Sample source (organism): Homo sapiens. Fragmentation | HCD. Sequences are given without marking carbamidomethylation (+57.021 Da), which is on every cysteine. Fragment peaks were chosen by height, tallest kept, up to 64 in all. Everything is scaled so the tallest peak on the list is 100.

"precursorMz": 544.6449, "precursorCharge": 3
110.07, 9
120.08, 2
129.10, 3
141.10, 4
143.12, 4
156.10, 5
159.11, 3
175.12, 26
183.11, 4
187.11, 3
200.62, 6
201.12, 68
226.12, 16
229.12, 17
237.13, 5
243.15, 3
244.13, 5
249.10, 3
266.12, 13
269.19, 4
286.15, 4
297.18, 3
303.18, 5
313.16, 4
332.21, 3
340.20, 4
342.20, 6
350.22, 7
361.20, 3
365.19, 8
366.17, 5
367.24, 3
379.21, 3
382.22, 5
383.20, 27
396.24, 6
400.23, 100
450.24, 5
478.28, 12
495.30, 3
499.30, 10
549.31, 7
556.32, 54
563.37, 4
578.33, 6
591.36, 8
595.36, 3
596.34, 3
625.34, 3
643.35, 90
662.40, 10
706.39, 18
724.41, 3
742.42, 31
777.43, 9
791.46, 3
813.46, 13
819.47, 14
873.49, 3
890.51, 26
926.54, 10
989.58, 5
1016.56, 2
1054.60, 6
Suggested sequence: DILVHQLAVSGVPQR
How sure: 99%
Modifications: none; Molecular formula: C72H122N22O21; Intensity explained: 84%; From protein: Transketolase-like protein 2 (TKTL2, Q9H0I9); Organism: Homo sapiens; Order not fixed by the main ion series: D1-I2
Fragment ions: imm. H (110.07) | internal VS-CO (159.11) | y(1) (175.12) | internal VS (187.11) | y(3)++ (200.62) | a(2) (201.12) | internal PQ (226.12) | b(2) (229.12) | internal VH (237.13) | internal VSG (244.13) | internal HQ (266.12) | y(2)-NH3 (286.15) | y(2) (303.18) | b(3) (342.20) | internal LVH (350.22) | internal VHQ (365.19) | internal HQL (379.21) | y(3)-H2O (382.22) | y(3)-NH3 (383.20) | y(3) (400.23) | internal LVHQ (478.28) | y(4) (499.30) | y(5) (556.32) | b(5) (578.33) | y(11)++ (596.34) | y(6)-H2O (625.34) | y(6) (643.35) | b(6) (706.39) | y(7)-H2O (724.41) | y(7) (742.42) | y(8) (813.46) | b(7) (819.47) | b(8) (890.51) | y(9) (926.54) | b(9) (989.58) | y(10) (1054.60)